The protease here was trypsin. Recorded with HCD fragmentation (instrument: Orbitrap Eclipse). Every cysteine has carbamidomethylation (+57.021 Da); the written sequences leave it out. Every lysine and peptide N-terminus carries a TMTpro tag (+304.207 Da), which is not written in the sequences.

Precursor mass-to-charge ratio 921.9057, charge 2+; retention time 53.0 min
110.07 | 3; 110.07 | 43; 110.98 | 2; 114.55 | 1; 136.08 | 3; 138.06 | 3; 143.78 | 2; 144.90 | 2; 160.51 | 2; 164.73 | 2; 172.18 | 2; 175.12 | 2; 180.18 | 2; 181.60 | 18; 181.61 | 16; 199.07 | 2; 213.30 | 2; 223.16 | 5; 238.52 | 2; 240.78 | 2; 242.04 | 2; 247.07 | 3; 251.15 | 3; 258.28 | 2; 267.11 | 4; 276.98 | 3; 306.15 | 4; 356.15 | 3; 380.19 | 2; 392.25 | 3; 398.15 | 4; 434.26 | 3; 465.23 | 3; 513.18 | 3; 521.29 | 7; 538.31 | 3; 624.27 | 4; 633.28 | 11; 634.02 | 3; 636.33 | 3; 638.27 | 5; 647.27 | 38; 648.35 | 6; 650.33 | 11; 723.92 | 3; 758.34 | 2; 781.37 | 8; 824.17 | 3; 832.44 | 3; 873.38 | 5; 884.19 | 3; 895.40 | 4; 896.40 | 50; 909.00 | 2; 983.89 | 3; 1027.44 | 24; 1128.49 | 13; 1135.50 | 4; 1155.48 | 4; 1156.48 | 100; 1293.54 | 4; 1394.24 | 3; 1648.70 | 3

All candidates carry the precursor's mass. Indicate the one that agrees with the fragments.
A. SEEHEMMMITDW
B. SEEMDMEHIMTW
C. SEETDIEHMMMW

SEEMDMEHIMTW, listed as B.

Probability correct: 99%
What each peak is:
- 1156.48: b7
- 896.40: b5
- 110.07: immonium H
- 647.27: b8^2+
- 1027.44: b6
- 1128.49: a7
- 650.33: b3
- 781.37: b4
- 521.29: b2
- 223.16: internal HI-CO
- 638.27: b8-H2O^2+
- 306.15: y2
- 1293.54: b8
- 267.11: internal EH
- 398.15: internal MEH
- 247.07: internal MD
- 251.15: internal HI
- 513.18: internal DMEH
- 392.25: b1
- 380.19: internal EHI